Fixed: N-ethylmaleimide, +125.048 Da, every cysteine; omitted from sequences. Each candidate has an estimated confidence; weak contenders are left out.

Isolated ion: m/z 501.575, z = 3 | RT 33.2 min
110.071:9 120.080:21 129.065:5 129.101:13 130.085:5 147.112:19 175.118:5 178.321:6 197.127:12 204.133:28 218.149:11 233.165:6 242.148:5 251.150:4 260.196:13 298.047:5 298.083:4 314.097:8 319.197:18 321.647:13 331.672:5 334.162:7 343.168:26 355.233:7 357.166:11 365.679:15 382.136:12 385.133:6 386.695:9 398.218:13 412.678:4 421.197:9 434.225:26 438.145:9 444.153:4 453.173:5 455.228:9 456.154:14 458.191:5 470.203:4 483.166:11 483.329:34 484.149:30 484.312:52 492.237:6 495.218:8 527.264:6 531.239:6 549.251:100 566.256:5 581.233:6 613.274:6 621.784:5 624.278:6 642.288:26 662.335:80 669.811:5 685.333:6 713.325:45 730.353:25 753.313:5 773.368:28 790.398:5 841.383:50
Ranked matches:
1) FIHEDAQIDDTAK [very strong]
Intensity explained: 61% | Peptide ends: one end was not made by the enzyme | Order taken from the database: F1-I2
Assigned peaks:
110.071 9 imm. H
120.080 21 imm. F
129.065 5 ?
129.101 13 y(1)-18
130.085 5 y(1)-17
147.112 19 y(1)
175.118 5 ?
178.321 6 ?
197.127 12 ?
204.133 28 ?
218.149 11 y(2)
233.165 6 a(2)
242.148 5 internal QI
251.150 4 internal IH
260.196 13 ?
298.047 5 ?
298.083 4 ?
314.097 8 ?
319.197 18 y(3)
321.647 13 b(5)^2
331.672 5 y(6)^2
334.162 7 ?
343.168 26 ?
355.233 7 ?
357.166 11 b(6)^2
365.679 15 ?
382.136 12 internal HED
385.133 6 ?
386.695 9 y(7)-18^2
398.218 13 b(3)
412.678 4 b(7)-17^2
421.197 9 b(7)^2
434.225 26 y(4)
438.145 9 ?
444.153 4 ?
453.173 5 internal HEDA
455.228 9 ?
456.154 14 ?
458.191 5 ?
470.203 4 ?
483.166 11 ?
483.329 34 ?
484.149 30 ?
484.312 52 ?
492.237 6 ?
495.218 8 internal IHED
527.264 6 b(4)
531.239 6 y(5)-18
549.251 100 y(5)
566.256 5 ?
581.233 6 ?
613.274 6 y(11)-17^2
621.784 5 y(11)^2
624.278 6 b(5)-18
642.288 26 b(5)
662.335 80 y(6)
669.811 5 ?
685.333 6 a(6)
713.325 45 b(6)
730.353 25 ?
753.313 5 ?
773.368 28 y(7)-17
790.398 5 y(7)
841.383 50 b(7)

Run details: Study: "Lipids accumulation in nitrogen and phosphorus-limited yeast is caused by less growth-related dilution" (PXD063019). Species in the dataset: Yarrowia lipolytica and Rhodotorula toruloides. Sample details: strain: IFO0880; material: cells; method: label-free data-dependent acquisition, Orbitrap Fusion Lumos. The digesting enzyme was trypsin. Acquired with HCD fragmentation.